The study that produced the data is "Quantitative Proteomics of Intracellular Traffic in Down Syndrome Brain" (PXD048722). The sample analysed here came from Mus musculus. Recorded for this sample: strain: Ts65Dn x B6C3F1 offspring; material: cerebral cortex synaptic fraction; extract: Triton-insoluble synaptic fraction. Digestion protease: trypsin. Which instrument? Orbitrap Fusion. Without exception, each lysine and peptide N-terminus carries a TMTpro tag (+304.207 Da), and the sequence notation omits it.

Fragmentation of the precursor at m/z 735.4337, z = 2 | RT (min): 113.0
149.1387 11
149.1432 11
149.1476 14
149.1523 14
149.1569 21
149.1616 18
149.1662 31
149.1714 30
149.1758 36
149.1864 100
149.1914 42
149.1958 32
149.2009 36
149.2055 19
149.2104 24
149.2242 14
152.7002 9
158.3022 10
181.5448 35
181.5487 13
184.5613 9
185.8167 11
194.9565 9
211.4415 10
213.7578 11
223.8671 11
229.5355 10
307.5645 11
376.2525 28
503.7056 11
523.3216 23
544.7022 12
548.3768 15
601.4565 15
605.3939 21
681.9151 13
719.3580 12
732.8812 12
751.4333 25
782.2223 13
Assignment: AFLDNGPK (prob. 90%)
Modified residues: only the fixed ones
Elemental formula: C55[13C]14H110N12[15N]4O18
Precursor error: -0.5 ppm
Bonds covered: 5 of 7
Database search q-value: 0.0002
Organism: Mus musculus
Peak identities: b1+ at 376.2525, b2+ at 523.3216, y2+ at 548.3768, y3+ at 605.3939, b4+ at 751.4333